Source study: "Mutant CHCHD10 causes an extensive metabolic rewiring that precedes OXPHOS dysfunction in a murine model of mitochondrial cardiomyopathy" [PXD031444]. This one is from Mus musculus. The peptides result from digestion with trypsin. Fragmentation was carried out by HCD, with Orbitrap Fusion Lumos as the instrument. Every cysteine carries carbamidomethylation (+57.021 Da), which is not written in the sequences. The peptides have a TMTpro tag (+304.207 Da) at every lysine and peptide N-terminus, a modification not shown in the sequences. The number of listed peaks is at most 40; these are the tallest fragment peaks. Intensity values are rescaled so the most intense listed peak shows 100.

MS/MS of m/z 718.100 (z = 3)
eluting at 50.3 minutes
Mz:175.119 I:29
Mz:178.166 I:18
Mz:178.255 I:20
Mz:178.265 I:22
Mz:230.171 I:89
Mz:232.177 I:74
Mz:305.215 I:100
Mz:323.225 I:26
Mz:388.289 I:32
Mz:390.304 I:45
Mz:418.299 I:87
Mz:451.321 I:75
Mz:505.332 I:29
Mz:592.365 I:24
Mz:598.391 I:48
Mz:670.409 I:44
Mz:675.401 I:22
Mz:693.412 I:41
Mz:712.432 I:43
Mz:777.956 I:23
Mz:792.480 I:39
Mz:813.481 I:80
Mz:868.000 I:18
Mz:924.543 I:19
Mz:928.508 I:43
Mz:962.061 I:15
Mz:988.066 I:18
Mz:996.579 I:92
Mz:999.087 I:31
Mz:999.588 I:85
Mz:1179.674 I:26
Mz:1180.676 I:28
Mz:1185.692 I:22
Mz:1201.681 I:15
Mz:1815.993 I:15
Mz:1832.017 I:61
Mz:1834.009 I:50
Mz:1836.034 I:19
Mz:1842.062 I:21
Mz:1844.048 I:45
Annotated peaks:
| m/z | ion |
|---|---|
| 451.321 | y1 +K |
| 598.391 | y2 +F |
| 712.432 | y3 +N |
| 813.481 | y4 +T |
| 928.508 | y5 +D |
| 868.000 | y10^2 |
| 418.299 | b1 +L |
| 505.332 | b2 +S |
| 592.365 | b3 +S |
| 693.412 | b4 +T |
| 792.480 | b5 +V |
| 670.409 | b7^2 +KD |
| 777.956 | b9^2 +TN |
| 675.401 | b4-18 |
| 390.304 | a1 |
| 305.215 | whole tag |
Interpretation: LSSTVKDTNFK
Conf.: very strong, 99%
Calculated mass: 2151.2721 Da; Intensity explained: 47%; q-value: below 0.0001; Observed mass: 2151.278 Da; Residues whose order the peaks leave open: none